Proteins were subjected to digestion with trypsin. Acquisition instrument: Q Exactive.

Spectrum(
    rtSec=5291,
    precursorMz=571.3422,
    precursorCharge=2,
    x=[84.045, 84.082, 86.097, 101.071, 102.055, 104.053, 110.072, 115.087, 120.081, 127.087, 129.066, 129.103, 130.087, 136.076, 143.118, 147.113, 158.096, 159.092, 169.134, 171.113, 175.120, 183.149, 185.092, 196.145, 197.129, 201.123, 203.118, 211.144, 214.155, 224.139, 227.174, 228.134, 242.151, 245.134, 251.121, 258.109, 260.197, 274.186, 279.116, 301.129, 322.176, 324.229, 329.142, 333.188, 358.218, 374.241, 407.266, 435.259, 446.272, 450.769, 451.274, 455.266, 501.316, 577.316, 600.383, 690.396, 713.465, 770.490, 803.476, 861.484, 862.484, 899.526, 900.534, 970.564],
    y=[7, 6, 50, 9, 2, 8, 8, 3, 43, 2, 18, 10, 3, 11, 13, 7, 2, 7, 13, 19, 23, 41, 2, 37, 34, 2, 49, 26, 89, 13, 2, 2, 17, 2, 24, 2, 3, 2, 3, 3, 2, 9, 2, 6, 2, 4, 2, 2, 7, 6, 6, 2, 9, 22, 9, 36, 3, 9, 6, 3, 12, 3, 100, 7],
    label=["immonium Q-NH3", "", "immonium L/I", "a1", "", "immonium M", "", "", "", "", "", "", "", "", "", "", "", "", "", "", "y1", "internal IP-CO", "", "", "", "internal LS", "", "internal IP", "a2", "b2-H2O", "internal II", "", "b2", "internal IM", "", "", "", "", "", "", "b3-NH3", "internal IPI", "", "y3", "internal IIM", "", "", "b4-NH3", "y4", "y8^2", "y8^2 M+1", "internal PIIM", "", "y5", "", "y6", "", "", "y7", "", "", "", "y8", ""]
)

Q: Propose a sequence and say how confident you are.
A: {"QIPIIMLSAR": "99%"}

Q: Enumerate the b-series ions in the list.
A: b2.

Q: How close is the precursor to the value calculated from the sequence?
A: The error is +0.8 ppm, given a calculated m/z of 571.3417.